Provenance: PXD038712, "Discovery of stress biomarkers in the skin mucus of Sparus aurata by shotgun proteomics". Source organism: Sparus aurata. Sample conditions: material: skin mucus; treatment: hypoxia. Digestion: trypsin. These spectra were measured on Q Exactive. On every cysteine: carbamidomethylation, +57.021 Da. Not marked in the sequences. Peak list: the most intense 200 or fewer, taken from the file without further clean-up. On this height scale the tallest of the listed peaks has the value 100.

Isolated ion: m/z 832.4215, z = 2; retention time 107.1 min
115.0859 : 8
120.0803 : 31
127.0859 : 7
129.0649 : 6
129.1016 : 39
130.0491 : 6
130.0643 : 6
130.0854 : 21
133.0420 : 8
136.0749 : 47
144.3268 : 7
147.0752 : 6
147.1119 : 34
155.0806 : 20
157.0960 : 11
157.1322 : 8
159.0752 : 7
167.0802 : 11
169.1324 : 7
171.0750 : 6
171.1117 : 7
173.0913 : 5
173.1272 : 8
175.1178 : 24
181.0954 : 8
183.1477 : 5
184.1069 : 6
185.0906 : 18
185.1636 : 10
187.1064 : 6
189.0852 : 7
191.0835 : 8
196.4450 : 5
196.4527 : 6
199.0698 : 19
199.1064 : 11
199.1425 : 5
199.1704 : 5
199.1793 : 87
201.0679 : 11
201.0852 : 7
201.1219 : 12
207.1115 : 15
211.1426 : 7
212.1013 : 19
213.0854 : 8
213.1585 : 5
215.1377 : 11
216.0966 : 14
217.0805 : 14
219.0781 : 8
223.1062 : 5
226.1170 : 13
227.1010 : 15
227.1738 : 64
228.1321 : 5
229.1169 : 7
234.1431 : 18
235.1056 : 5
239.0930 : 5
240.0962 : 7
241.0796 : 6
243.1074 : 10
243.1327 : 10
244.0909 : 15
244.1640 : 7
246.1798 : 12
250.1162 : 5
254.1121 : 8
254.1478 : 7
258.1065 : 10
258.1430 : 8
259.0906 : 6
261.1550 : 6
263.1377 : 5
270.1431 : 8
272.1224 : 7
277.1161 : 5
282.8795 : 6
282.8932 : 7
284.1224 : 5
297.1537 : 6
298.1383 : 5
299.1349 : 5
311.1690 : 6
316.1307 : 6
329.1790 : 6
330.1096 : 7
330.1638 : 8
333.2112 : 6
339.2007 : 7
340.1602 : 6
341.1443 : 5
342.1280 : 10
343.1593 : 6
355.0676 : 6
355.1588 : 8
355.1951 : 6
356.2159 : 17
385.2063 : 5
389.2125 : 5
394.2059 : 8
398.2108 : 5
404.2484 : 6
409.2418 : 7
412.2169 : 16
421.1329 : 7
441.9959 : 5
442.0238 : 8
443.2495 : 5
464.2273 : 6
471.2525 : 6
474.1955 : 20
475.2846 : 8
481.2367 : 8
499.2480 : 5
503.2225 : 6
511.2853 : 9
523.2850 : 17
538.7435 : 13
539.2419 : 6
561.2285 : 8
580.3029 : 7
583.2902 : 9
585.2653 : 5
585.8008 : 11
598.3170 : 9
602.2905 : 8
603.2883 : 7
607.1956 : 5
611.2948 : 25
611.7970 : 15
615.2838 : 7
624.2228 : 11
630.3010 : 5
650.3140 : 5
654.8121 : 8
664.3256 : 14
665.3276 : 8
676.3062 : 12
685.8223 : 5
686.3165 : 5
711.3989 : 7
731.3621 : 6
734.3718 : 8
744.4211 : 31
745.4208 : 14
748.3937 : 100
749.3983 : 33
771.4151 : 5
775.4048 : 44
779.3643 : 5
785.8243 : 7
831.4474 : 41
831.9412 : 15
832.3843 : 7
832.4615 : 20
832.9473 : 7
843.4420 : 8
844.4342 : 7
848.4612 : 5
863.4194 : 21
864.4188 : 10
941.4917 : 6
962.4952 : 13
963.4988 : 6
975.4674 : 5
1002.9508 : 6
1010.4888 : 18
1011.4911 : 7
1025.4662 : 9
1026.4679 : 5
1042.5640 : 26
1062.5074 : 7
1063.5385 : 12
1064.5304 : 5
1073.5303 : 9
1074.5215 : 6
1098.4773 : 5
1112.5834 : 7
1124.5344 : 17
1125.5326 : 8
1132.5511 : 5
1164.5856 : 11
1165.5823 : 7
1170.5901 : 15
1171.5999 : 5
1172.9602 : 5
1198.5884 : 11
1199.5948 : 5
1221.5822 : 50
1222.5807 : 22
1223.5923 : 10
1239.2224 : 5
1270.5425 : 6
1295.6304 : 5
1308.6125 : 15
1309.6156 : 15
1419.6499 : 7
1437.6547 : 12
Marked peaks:
ion	m/z
imm(F)	120.0803
y1-18	129.1016
y1-17	130.0854
imm(Y)	136.0749
y1	147.1119
a2	199.1793
b2	227.1738
y2	246.1798
SPN internal	299.1349
LES internal	330.1638
PQN internal	340.1602
DPQ internal	341.1443
b3	356.2159
y3	409.2418
b4	443.2495
PNFD internal	474.1955
PQNY internal	503.2225
y4	523.2850
y10-18^2	602.2905
y10^2	611.2948
y10^2 iso1	611.7970
y11^2	654.8121
y6-17	731.3621
y6	748.3937
y6 iso1	749.3983
y7	863.4194
y7 iso1	864.4188
y8	1010.4888
y8 iso1	1011.4911
y9	1124.5344
y9 iso1	1125.5326
y10	1221.5822
y10 iso1	1222.5807
y10 iso2	1223.5923
y11	1308.6125
y11 iso1	1309.6156
y12-18	1419.6499
y12	1437.6547
Leading candidate: LLESPNFDPQNYVK
Confidence: secure, 99%
Lower-ranked matches: -
Formula: C76H114N18O24
Theoretical neutral mass: 1662.8253 Da
Intensity explained: 37%
Protein: Exocyst complex component 8 (EXOC8, A0A671VPW5)
Location: 11-24
Species: Sparus aurata
Residues the ladder does not order: P9-Q10